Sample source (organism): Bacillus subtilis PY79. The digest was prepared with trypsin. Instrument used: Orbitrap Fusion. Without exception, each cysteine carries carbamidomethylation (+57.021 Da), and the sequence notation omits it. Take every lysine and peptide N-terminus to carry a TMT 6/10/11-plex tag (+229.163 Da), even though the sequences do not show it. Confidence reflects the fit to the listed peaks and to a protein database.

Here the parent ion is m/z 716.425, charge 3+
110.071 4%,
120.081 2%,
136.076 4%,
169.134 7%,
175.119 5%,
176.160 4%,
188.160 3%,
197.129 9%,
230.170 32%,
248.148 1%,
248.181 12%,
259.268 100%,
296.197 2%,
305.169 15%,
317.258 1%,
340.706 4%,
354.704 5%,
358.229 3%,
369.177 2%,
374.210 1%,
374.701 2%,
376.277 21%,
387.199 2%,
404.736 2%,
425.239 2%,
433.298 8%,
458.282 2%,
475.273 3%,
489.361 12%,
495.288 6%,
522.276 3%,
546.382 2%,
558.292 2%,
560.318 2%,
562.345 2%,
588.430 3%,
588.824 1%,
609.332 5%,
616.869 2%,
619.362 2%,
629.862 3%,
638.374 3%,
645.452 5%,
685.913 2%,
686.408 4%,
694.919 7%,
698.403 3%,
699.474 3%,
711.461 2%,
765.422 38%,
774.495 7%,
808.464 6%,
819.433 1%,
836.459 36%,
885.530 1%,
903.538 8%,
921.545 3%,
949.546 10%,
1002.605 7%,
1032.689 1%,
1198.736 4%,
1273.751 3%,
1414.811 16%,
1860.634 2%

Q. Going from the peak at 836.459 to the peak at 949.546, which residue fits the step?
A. The step is 113.087; leucine or isoleucine (L/I) has residue mass 113.084 and matches it.

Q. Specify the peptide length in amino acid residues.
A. It has 16 residues.

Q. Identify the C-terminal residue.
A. Lysine, i.e. K.

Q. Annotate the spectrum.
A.
376.277	y1 +K
489.361	y2 +L
588.430	y3 +V
645.452	y4 +G
774.495	y5 +Q(+0.98)
903.538	y6 +E
1002.605	y7 +V
1198.736	y9 +PV
358.229	b1 +Q
495.288	b2 +H
248.148	b2^2
609.332	b3 +N
305.169	b3^2
354.704	b4^2 +V
765.422	b5 +G
836.459	b6 +A
949.546	b7 +I
475.273	b7^2
885.530	y6-18
374.210	b5-18^2
374.701	b5-17^2
819.433	b6-17
808.464	a6
921.545	a7
169.134	int(PV-28)
197.129	int(PV)
296.197	int(PVV)
425.239	int(PVVE)
110.071	H immonium
230.170	cleaved tag

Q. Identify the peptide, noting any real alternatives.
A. QHNVGAIPVVEQ(+0.98)GVLK (very strong, 99%)

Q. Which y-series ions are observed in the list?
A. y1, y2, y3, y4, y5, y6, y7 and y9.

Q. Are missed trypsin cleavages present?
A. There are none.

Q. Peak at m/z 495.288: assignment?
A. For m/z 495.288, the assignment is b2: the first 2 residues (QH), charge 1+.

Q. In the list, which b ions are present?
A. b1, b2, b3, b4, b5, b6 and b7.